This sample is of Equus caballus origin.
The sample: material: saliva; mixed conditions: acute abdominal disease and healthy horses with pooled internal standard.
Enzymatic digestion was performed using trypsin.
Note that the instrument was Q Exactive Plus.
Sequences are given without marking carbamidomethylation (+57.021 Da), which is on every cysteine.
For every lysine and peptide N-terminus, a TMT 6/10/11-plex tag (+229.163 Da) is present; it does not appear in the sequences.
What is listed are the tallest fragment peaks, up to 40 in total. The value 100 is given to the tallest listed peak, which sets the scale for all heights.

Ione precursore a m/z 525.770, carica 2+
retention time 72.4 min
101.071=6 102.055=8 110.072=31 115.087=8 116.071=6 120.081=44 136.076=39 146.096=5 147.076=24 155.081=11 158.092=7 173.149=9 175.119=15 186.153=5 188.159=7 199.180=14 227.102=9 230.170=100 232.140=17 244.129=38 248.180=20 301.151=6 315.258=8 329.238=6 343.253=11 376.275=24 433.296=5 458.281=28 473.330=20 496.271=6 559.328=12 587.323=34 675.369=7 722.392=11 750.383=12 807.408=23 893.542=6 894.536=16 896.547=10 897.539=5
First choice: LDEYGPQ, probability 99%
Calculated mass: 1049.5232 Da
Bond coverage: 6 of 6
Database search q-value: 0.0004
Termini: one end was not made by the enzyme
Order not fixed by the main ion series: none
Peak identities:
ion	m/z
y1	147.076
y2	244.129
y3	301.151
b1	343.253
b2	458.281
b3	587.323
b4	750.383
b5	807.408
y2-NH3	227.102
a1	315.258
a3	559.328
a4	722.392
imm(Q)	101.071
imm(E)	102.055
imm(Y)	136.076
tag ion	230.170